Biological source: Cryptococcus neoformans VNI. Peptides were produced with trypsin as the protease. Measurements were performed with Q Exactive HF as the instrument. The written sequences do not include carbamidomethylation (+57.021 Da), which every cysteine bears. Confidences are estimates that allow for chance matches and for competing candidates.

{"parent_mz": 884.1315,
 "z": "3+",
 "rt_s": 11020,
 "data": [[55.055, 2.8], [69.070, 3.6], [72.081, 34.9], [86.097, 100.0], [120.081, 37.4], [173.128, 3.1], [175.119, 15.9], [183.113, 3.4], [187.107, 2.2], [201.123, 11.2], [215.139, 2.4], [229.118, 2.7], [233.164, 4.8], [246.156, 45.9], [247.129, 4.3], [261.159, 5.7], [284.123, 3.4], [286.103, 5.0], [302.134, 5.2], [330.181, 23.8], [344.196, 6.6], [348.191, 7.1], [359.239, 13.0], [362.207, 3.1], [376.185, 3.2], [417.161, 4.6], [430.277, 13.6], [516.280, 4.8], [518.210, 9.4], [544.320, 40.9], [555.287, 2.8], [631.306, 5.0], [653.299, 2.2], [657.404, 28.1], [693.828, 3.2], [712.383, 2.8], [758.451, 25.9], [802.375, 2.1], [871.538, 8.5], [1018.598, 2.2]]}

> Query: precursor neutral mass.
By the relation M = (m/z − 1.00728) × 3, M is 2649.373 Da.

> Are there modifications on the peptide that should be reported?
Modifications to report: none.

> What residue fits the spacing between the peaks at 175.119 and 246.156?
The separation is 71.037, consistent with alanine (A) at residue mass 71.037.

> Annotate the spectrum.
72.08 imm(V); 86.10 imm(L/I); 120.08 imm(F); 173.13 a2; 175.12 y1; 183.11 b2-H2O; 187.11 int SV; 201.12 b2; 215.14 int LT; 229.12 int DI; 233.16 int IF-CO; 246.16 y2; 261.16 int IF; 284.12 int PAD; 302.13 int DSV; 330.18 b3-H2O; 344.20 int FLT-H2O; 348.19 b3; 359.24 y3; 362.21 int FLT; 376.19 int DIF; 417.16 int DSVD; 430.28 y4; 516.28 b5; 544.32 y5; 631.31 b6; 657.40 y6; 758.45 y7; 802.38 b8; 871.54 y8; 1018.60 y9

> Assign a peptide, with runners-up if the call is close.
VTFPADGNTVTDSVDIFLTLNALAR
P(correct): 0.99